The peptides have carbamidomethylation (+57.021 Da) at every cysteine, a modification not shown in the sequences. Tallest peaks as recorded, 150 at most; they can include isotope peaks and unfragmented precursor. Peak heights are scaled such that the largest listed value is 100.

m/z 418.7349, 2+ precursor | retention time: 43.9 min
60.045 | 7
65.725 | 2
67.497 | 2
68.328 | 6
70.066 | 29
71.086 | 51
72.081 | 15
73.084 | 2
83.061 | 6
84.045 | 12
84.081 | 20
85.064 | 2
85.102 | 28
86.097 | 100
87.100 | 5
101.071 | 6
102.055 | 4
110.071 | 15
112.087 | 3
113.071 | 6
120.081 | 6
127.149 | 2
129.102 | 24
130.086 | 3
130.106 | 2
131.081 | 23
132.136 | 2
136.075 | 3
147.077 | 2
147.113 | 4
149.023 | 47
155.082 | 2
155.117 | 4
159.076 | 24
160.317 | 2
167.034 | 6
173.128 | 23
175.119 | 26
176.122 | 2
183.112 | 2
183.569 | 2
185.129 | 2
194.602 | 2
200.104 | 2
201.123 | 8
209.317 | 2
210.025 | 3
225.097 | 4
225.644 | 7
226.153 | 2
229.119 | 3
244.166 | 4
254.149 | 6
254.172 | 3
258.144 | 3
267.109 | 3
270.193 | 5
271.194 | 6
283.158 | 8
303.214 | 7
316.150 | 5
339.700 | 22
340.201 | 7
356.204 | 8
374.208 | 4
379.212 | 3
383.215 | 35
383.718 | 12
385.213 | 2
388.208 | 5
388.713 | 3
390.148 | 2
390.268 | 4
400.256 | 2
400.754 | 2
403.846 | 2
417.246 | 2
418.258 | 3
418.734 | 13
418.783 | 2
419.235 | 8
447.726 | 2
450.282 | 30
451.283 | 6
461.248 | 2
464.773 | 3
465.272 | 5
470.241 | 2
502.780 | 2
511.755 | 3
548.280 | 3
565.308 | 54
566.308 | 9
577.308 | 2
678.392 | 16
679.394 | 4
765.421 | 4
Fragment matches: 175.119: y_1+ +R; 303.214: y_2+ +K; 450.282: y_3+ +F; 565.308: y_4+ +D; 283.158: y_4++; 678.392: y_5+ +L; 339.700: y_5++; 765.421: y_6+ +S; 383.215: y_6++; 159.076: b_2+ +AS; 548.280: y_4-NH3+; 374.208: y_6-H2O++; 254.149: b_3-H2O+; 131.081: a_2+; 244.166: a_3+; 418.734: precursor++; 173.128: int(SL-CO); 183.112: int(SL-H2O); 201.123: int(SL); 229.119: int(LD); 316.150: int(SLD); 60.045: imm. S; 84.081: imm. K-NH3; 86.097: imm. L/I; 112.087: imm. R-NH3; 120.081: imm. F; 87.100: imm. L/I M+1; 176.122: y_1+ M+1; 340.201: y_5++ M+1; 383.718: y_6++ M+1; 419.235: precursor++ M+1; 451.283: y_3+ M+1; 566.308: y_4+ M+1; 679.394: y_5+ M+1
Interpretation: ASLDFKR (prob. 0.50) / ASIDFKR (prob. 0.50)
The I/L forms fit the peaks equally well.
Precursor neutral mass: 835.455 Da

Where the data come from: Species in the dataset: Homo sapiens and Mus musculus. Digestion enzyme: trypsin. Spectra from Q Exactive.